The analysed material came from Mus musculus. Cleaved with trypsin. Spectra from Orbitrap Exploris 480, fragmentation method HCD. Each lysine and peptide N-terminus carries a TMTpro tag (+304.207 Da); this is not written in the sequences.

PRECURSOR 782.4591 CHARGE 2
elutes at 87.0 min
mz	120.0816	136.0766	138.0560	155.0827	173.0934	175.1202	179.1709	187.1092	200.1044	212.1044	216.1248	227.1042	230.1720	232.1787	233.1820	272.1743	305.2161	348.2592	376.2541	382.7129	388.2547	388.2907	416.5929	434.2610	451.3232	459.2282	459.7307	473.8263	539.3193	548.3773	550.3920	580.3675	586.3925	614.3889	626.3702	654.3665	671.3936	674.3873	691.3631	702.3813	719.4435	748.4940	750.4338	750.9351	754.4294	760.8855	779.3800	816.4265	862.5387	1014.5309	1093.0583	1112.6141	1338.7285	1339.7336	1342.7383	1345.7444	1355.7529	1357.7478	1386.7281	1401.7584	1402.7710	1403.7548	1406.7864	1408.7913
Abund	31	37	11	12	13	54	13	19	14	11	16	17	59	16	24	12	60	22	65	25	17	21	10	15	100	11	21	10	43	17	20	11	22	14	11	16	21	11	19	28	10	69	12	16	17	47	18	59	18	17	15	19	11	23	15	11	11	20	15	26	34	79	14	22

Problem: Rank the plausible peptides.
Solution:
1) AYYNPTVK	0.98

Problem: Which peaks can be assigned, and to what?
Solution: 451.32 = y1 | 550.39 = y2 | 748.49 = y4 | 862.54 = y5 | 376.25 = b1 | 539.32 = b2 | 702.38 = b3 | 816.43 = b4 | 1014.53 = b6 | 348.26 = a1 | 674.39 = a3 | 136.08 = immonium Y | 305.22 = cleaved tag